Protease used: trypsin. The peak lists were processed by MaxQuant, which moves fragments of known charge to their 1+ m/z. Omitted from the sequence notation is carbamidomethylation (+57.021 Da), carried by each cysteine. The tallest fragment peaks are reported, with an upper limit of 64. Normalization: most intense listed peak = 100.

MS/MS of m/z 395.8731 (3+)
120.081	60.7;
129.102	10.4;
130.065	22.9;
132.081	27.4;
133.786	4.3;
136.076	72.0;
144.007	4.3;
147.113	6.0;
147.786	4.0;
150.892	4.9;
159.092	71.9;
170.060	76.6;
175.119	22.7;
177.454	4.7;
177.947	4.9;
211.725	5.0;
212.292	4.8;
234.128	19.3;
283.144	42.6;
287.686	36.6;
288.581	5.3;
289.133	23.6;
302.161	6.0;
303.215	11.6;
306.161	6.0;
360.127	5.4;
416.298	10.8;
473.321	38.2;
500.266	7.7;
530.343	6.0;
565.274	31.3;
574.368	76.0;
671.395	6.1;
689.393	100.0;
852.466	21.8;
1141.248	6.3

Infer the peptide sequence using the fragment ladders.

The precursor m/z of 395.8731 at charge 3+ translates to a neutral mass of 1184.597 Da.

y series | from C-terminus | start H2O + H+ (19.018):
y1 175.119: +156.101 = R
y2 303.215: +128.096 = K
y3 416.298: +113.083 = L/I
y4 473.321: +57.023 = G
y5 574.368: +101.047 = T
y6 689.393: +115.025 = D
y7 852.466: +163.073 = Y
Intact peptide (MH+) less the final y ion: 333.14 = a gap that fits F + W (order open)

Reading, N- to C-terminus: <333.14>YDTGLKR (unresolved stretches are given as masses). I and L are not distinguished.

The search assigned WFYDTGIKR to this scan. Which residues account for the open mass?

- WF: calculated 333.148, observed 333.14
Its calculated mass is 1184.598 Da, and the precursor gives 1184.597.

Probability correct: 99%
Peak assignments: 689.393: y6, 574.368: y5, 136.076: imm. Y, 159.092: imm. W, 120.081: imm. F, 473.321: y4, 287.686: y5^2, 175.119: y1, 852.466: y7, 303.215: y2, 416.298: y3, 500.266: y8^2, 306.161: a2